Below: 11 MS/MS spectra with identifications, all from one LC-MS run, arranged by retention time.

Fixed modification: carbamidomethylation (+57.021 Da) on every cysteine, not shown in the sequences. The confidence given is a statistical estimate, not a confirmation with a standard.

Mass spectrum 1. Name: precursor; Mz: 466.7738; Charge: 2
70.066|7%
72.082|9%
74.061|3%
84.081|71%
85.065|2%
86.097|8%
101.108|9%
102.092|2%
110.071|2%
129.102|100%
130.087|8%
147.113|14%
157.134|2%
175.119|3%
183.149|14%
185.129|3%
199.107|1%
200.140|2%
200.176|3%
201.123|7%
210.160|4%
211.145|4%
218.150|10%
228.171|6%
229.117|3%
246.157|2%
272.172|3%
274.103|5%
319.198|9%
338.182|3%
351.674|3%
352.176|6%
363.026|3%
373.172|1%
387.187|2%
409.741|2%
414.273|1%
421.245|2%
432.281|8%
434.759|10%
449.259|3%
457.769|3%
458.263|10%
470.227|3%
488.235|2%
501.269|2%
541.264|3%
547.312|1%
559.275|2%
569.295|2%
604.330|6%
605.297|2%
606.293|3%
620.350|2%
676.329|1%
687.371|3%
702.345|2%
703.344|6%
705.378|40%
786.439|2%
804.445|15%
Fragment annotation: 147.113 y1 +K, 218.150 y2 +A, 319.198 y3 +T, 432.281 y4 +L, 547.312 y5 +D, 604.330 y6 +G, 705.378 y7 +T, 804.445 y8 +V, 228.171 b2 +KV, 501.269 b5 +TGD, 786.439 b8 +LTA, 129.102 y1-H2O, 130.087 y1-NH3, 200.140 y2-H2O, 201.123 y2-NH3, 414.273 y4-H2O, 687.371 y7-H2O, 210.160 b2-H2O, 211.145 b2-NH3, 101.108 a1, 200.176 a2, 457.769 prec-H2O++, 458.263 prec-NH3++, 274.103 int(TGD), 373.172 int(VTGD), 387.187 int(TGDL), 72.082 imm. V, 74.061 imm. T, 84.081 imm. K-NH3, 86.097 imm. L/I
Best hit: KVTGDLTAK
Assignment confidence: confident

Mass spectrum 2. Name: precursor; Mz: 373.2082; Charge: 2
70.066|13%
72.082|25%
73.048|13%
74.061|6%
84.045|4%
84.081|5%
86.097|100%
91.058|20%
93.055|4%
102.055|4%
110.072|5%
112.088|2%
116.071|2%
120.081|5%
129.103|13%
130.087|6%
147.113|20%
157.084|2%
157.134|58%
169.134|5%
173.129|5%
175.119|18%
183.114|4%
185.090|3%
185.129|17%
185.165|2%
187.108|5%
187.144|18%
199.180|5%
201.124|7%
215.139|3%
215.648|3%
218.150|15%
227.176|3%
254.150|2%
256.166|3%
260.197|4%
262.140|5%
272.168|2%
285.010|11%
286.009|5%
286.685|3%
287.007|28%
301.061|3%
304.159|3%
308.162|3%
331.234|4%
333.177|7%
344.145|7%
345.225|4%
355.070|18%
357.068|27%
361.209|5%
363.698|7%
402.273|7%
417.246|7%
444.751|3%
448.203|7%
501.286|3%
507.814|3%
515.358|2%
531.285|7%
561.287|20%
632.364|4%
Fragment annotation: 147.113 y1 +K, 218.150 y2 +A, 333.177 y3 +D, 448.203 y4 +D, 561.287 y5 +L, 185.129 b2 +AL, 129.103 y1-H2O, 130.087 y1-NH3, 201.124 y2-NH3, 157.134 a2, 199.180 int(LL-CO), 227.176 int(LL), 344.145 int(LDD), 84.081 imm. K-NH3, 86.097 imm. L/I
Best hit: ALLDDAK
Assignment confidence: confident

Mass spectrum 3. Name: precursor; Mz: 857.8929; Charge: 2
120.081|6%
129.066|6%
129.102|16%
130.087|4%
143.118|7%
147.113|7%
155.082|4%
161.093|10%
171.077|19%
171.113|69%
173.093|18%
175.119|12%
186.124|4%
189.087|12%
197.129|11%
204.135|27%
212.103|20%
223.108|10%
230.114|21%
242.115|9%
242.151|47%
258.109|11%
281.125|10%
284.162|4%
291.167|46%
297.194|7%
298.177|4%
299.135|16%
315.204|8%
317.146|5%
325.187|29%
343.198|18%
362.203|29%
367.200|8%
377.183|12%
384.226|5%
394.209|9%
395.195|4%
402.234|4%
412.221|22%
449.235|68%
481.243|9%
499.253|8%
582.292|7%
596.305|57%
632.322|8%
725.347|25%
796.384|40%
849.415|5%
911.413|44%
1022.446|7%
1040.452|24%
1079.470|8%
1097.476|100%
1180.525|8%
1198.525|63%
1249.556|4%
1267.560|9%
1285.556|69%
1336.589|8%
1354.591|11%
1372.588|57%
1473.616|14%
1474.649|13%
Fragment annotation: 147.113 y1 +K, 204.135 y2 +G, 291.167 y3 +S, 362.203 y4 +A, 449.235 y5 +S, 596.305 y6 +F, 725.347 y7 +E, 796.384 y8 +A, 911.413 y9 +D, 1040.452 y10 +E, 1097.476 y11 +G, 1198.525 y12 +T, 1285.556 y13 +S, 1372.588 y14 +S, 171.113 b2 +LG, 242.151 b3 +A, 343.198 b4 +T, 129.102 y1-H2O, 130.087 y1-NH3, 186.124 y2-H2O, 1022.446 y10-H2O, 1079.470 y11-H2O, 325.187 b4-H2O, 412.221 b5-H2O, 499.253 b6-H2O, 143.118 a2, 315.204 a4, 129.066 int(GA), 155.082 int(AT-H2O), 161.093 int(TS-CO), 171.077 int(TS-H2O), 173.093 int(AT), 189.087 int(TS), 212.103 int(GAT-H2O), 230.114 int(GAT), 317.146 int(GATS), 120.081 imm. F
Best hit: LGATSSTGEDAEFSASGK
Assignment confidence: confident

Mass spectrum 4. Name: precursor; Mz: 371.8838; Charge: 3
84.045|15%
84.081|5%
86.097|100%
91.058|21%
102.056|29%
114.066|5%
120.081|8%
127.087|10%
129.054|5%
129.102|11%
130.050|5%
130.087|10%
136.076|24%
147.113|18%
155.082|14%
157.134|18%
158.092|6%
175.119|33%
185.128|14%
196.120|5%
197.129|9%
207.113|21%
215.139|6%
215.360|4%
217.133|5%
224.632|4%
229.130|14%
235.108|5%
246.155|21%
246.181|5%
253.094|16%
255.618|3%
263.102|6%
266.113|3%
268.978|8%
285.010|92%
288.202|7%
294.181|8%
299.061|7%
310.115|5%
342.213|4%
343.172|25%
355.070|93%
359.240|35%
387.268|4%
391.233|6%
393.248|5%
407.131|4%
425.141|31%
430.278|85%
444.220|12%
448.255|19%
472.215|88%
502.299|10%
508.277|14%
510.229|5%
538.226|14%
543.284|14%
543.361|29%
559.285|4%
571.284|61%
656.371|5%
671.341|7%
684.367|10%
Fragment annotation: 175.119 y1 +R, 246.155 y2 +A, 359.240 y3 +I, 430.278 y4 +A, 543.361 y5 +L, 343.172 b3 +RAD, 472.215 b4 +E, 571.284 b5 +V, 684.367 b6 +L, 158.092 y1-NH3, 229.130 y2-NH3, 342.213 y3-NH3, 444.220 a4, 543.284 a5, 656.371 a6, 157.134 int(LA-CO), 185.128 int(LA), 84.045 imm. E-H2O, 86.097 imm. L/I, 102.056 imm. E
Best hit: RADEVLAIAR
Assignment confidence: confident

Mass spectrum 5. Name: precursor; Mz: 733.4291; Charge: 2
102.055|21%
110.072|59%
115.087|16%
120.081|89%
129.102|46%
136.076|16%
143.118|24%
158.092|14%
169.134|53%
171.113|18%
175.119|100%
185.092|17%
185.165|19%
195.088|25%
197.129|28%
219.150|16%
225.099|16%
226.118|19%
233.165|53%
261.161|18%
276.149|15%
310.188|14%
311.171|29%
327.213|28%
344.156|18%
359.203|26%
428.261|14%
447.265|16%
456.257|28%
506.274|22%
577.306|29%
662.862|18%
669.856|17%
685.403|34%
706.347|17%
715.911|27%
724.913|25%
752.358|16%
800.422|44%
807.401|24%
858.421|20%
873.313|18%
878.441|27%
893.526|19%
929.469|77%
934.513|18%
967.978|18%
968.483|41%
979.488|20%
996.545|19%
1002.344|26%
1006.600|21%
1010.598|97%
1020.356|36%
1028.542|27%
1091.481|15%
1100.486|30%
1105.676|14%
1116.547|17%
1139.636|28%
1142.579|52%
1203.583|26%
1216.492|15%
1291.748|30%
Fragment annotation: 175.119 y1 +R, 1010.598 y10, 1139.636 y11 +E, 171.113 b2 +AV, 327.213 b3 +R, 456.257 b4 +E, 893.526 b9, 447.265 b9++, 1006.600 b10 +L, 1105.676 b11 +V, 1291.748 b13 +GE, 158.092 y1-NH3, 344.156 y3-NH3, 310.188 b3-NH3, 143.118 a2, 428.261 a4, 724.913 prec-NH3++, 102.055 imm. E
Best hit: AVREPGAVILVGER
Assignment confidence: confident
Further peaks fit a co-eluting peptide: GAPVNVEDGTLAAPR [z=2] - 226.118 b3, 685.403 y7, 800.422 y8, 929.469 y9, 1028.542 y10, 1142.579 y11

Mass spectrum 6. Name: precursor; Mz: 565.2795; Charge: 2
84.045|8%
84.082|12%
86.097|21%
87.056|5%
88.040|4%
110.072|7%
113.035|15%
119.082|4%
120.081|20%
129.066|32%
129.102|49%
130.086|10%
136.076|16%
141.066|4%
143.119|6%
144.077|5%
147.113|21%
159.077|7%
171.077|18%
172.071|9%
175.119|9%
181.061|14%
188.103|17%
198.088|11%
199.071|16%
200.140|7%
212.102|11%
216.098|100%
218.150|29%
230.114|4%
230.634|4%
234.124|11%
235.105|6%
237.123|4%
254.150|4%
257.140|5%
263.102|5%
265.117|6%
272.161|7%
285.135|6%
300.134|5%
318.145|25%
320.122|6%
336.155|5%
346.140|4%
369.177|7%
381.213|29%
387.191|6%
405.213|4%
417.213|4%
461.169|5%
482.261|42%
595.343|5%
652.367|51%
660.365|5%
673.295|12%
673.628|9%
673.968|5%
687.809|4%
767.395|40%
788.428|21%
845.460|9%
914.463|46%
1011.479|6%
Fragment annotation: 147.113 y1 +K, 218.150 y2 +A, 381.213 y3 +Y, 482.261 y4 +T, 595.343 y5 +I, 652.367 y6 +G, 767.395 y7 +D, 914.463 y8 +F, 216.098 b2 +TN, 129.102 y1-H2O, 130.086 y1-NH3, 200.140 y2-H2O, 1011.479 y9-NH3, 198.088 b2-H2O, 199.071 b2-NH3, 346.140 b3-NH3, 461.169 b4-NH3, 188.103 a2, 237.123 int(TY-CO), 254.150 int(GIT-H2O), 263.102 int(FD), 265.117 int(TY), 272.161 int(GIT), 318.145 int(TYA-H2O), 320.122 int(FDG), 336.155 int(TYA), 387.191 int(DGIT), 84.082 imm. K-NH3, 86.097 imm. L/I, 87.056 imm. N, 88.040 imm. D, 120.081 imm. F, 136.076 imm. Y
Best hit: TNFDGITYAK
Assignment confidence: confident

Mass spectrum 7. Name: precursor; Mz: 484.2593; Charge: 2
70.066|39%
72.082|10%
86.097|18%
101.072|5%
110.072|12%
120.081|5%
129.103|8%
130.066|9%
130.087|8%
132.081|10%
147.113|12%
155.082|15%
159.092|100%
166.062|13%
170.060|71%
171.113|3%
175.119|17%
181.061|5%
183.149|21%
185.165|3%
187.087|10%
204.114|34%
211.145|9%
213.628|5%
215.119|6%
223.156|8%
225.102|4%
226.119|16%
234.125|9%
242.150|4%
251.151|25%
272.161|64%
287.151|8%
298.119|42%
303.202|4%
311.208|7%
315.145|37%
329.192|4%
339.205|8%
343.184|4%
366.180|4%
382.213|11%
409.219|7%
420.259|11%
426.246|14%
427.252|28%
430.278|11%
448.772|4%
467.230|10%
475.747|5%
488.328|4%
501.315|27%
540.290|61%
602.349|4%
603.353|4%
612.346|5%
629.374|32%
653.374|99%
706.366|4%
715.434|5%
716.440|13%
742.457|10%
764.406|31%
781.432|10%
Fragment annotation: 175.119 y1 +R, 329.192 y3 +PG, 426.246 y4 +P, 213.628 y4++, 540.290 y6 +GG, 653.374 y7 +L, 781.432 y8 +Q, 315.145 b2 +WQ, 409.219 y4-NH3, 764.406 y8-NH3, 298.119 b2-NH3, 287.151 a2, 475.747 prec-NH3++, 155.082 int(GP), 171.113 int(LG), 242.150 int(QL), 70.066 imm. P, 86.097 imm. L/I, 101.072 imm. Q, 159.092 imm. W
Best hit: WQLGGPPGR
Assignment confidence: confident

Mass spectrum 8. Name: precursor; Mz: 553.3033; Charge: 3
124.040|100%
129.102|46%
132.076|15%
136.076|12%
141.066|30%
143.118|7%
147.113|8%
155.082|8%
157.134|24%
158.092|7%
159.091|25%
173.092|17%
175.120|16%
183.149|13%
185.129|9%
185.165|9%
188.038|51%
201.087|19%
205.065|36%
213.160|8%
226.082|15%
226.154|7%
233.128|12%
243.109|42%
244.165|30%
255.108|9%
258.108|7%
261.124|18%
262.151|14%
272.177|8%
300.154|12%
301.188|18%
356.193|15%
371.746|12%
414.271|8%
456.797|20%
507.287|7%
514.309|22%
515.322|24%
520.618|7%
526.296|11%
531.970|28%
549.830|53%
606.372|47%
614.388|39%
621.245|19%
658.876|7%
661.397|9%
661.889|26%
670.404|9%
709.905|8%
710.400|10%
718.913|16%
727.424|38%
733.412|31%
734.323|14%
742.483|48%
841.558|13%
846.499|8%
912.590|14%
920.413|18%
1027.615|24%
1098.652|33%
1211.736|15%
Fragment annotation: 147.113 y1 +K, 244.165 y2 +P, 301.188 y3 +G, 414.271 y4 +L, 515.322 y5 +T, 614.388 y6 +V, 742.483 y7 +K, 371.746 y7++, 841.558 y8 +V, 912.590 y9 +A, 456.797 y9++, 1027.615 y10 +D, 514.309 y10++, 1098.652 y11 +A, 549.830 y11++, 1211.736 y12 +L, 606.372 y12++, 670.404 y13++ +Q, 727.424 y14++ +N, 205.065 b2 +GM[Oxidation], 129.102 y1-H2O, 226.154 y2-H2O, 661.397 y13-H2O++, 661.889 y13-NH3++, 718.913 y14-NH3++, 141.066 b2-CH4SO, 255.108 b3-CH4SO, 531.970 prec-CH4SO+++, 155.082 int(GP), 157.134 int(LA-CO), 185.129 int(LA), 243.109 int(NQ), 258.108 int(ADA), 300.154 int(LAD), 356.193 int(NQL)
Best hit: GM[Oxidation]NQLADAVKVTLGPK
Assignment confidence: confident

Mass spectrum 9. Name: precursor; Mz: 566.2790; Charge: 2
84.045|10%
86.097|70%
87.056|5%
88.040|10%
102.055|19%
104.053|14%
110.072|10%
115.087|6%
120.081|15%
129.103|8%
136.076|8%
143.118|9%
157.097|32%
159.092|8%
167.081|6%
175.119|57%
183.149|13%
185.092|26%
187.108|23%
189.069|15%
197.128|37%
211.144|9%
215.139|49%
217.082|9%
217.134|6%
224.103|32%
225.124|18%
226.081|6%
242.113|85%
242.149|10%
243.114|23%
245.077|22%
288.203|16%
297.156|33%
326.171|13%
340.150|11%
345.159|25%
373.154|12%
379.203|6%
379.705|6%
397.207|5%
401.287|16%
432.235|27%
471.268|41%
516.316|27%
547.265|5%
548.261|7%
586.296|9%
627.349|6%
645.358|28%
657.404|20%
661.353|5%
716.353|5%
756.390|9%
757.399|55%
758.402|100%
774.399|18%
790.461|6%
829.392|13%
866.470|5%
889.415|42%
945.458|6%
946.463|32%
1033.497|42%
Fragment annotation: 175.119 y1 +R, 288.203 y2 +L, 401.287 y3 +L, 516.316 y4 +D, 645.358 y5 +E, 774.399 y6 +E, 627.349 y5-H2O, 756.390 y6-H2O, 225.124 b2-H2O, 340.150 b3-H2O, 102.055 a1, 215.139 a2, 84.045 imm. E-H2O, 86.097 imm. L/I, 88.040 imm. D
Best hit: ELDEEDLLR
Assignment confidence: confident

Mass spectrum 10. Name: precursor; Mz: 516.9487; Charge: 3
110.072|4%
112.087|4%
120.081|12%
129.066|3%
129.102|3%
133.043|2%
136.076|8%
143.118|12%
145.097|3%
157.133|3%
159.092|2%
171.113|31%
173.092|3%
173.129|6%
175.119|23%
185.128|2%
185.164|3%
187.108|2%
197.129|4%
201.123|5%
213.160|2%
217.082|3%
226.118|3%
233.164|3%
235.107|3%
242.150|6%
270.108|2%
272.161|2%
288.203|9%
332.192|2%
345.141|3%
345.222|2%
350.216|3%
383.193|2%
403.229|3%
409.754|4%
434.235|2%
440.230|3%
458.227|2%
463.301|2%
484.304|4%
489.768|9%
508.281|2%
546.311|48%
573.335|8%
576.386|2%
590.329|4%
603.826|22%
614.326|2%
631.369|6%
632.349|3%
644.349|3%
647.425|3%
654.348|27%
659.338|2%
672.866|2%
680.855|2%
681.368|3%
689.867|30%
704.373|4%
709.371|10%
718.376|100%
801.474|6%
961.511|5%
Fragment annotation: 175.119 y1 +R, 409.754 y7++, 489.768 y8++ +C, 546.311 y9++ +L, 603.826 y10++ +D, 654.348 y11++ +T, 689.867 y12++ +A, 718.376 y13++ +G, 171.113 b2 +LG, 242.150 b3 +A, 458.227 b5 +TD, 484.304 y4-NH3, 631.369 y5-NH3, 801.474 y7-NH3, 961.511 y8-NH3, 680.855 y12-H2O++, 709.371 y13-H2O++, 143.118 a2, 129.066 int(GA), 145.097 int(AT-CO), 173.092 int(AT), 217.082 int(TD), 345.141 int(GATD), 112.087 imm. R-NH3, 120.081 imm. F, 133.043 imm. C(cam)
Best hit: LGATDLCGLFGLRR
Assignment confidence: confident
Further peaks fit a co-eluting peptide: VLHLLAAEMGIDLR [z=3] - 213.160 b2, 288.203 y2, 350.216 b3, 403.229 y3, 463.301 b4, 573.335 y5, 576.386 b5, 647.425 b6, 704.373 y6

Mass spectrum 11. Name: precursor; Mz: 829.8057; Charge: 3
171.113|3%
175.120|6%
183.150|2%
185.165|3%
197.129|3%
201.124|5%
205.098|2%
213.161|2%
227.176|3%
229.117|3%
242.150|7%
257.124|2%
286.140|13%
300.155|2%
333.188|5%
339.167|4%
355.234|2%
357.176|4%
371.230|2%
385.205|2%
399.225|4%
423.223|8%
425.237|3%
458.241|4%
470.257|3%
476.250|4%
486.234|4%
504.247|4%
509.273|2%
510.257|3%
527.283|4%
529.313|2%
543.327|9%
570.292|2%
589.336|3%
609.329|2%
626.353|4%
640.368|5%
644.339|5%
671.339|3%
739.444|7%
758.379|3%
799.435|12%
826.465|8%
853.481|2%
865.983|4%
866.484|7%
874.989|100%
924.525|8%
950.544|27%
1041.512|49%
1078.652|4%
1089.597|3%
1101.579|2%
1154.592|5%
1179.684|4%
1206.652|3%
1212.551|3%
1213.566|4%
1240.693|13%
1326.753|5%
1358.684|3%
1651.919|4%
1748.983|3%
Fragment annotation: 175.120 y1 +R, 543.327 y5, 950.544 y9, 1179.684 y11 +TK, 1326.753 y12 +F, 1651.919 y15 +PLD, 826.465 y15++, 924.525 y17++ +VP, 171.113 b2 +GL, 286.140 b3 +D, 399.225 b4 +L, 527.283 b5 +Q, 640.368 b6 +L, 739.444 b7 +V, 874.989 b16++, 509.273 b5-H2O, 510.257 b5-NH3, 865.983 b16-H2O++, 371.230 a4, 185.165 int(LV-CO), 197.129 int(VP), 201.124 int(LD-CO), 213.161 int(LV), 229.117 int(LD), 242.150 int(LQ), 355.234 int(LQL), 357.176 int(DLQ), 423.223 int(PPLD), 570.292 int(PPLDF), 671.339 int(PPLDFT), 866.484 b16-H2O++ isotope
Best hit: GLDLQLVPPLDFTKPNPVPGLTR
Assignment confidence: confident

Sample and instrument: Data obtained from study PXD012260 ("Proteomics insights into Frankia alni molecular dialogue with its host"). The biological source of the sample is Frankia alni ACN14a. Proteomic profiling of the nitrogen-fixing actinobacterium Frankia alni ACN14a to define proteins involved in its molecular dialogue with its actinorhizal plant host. Experimental condition: strain: ACN14a. Digestion of the proteins employed trypsin. Acquired on Q Exactive.